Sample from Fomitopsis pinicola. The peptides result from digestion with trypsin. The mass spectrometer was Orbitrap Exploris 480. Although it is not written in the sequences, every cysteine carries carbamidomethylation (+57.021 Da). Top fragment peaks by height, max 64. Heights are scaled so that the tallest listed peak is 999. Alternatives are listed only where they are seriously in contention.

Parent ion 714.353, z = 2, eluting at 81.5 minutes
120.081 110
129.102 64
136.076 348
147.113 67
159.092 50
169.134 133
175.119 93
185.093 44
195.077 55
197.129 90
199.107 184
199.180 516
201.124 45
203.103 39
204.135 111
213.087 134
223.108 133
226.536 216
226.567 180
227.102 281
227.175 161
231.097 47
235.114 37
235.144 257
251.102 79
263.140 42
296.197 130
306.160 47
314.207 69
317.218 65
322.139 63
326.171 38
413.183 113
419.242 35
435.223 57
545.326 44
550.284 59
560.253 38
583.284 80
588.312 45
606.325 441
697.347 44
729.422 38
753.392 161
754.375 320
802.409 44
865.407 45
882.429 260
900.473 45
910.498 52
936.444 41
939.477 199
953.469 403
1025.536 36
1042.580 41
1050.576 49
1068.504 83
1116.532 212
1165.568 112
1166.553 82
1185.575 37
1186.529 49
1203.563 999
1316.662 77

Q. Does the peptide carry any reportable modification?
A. No, none to report.

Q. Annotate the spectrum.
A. 120.08 (imm(F)), 129.10 (y1-H2O), 136.08 (imm(Y)), 147.11 (y1), 159.09 (imm(W)), 235.14 (a2), 263.14 (b2), 326.17 (int. VPE), 413.18 (int. PEW), 435.22 (y4-NH3), 560.25 (int. PEWF), 583.28 (y10²⁺), 588.31 (y6-H2O), 606.33 (y6), 753.39 (y7), 939.48 (y8), 1068.50 (y9), 1116.53 (b10-H2O), 1165.57 (y10)

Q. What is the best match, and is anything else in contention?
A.
* YVPEWFPGASFK: 99%

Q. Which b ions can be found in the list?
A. b2.

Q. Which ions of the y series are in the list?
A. y1, y6, y7, y8, y9 and y10.